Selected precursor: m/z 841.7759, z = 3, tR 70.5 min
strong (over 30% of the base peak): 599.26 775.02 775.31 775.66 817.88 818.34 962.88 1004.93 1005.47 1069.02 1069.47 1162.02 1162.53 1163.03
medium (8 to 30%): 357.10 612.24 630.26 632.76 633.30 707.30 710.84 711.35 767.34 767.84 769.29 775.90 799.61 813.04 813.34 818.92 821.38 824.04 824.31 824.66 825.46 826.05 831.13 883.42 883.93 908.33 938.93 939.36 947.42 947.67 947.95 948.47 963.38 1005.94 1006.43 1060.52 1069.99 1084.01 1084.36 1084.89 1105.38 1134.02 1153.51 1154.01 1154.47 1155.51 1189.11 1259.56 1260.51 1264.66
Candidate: SLGEQDQMTLRPPEKVDLEPLK [confident]
Modified residues: none | Cleavages seen: 14 of 21 | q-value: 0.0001 | Precursor neutral mass: 2522.306 Da | Order not fixed by the main ion series: S1-L2, P12-K15, V16-D17, L18-E19, P20-L21
Labelled peaks:
* 357.10 = y3
* 599.26 = y5
* 813.34 = y7
* 1264.66 = y11
* 632.76 = y11 2+
* 710.84 = y12 2+
* 767.34 = y13 2+
* 818.34 = y14 2+
* 883.42 = y15 2+
* 947.95 = y16 2+
* 1004.93 = y17 2+
* 1069.47 = y18 2+
* 1134.02 = y19 2+
* 1162.53 = y20 2+
* 775.02 = y20 3+
* 1259.56 = b11
* 962.88 = b17 2+
* 1084.01 = b19 2+
* 1189.11 = b21 2+
* 612.24 = b6-H2O
* 630.26 = b6 or b11 2+
* 1260.51 = b11 iso1

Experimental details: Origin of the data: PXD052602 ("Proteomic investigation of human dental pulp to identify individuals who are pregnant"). Material from Homo sapiens was analysed. Sample details: material: dental pulp. Enzymatic digestion was performed using trypsin. Precursors were fragmented using CID; instrument: LTQ Orbitrap Elite. Fragments were measured at unit resolution, so match them within 0.5 m/z.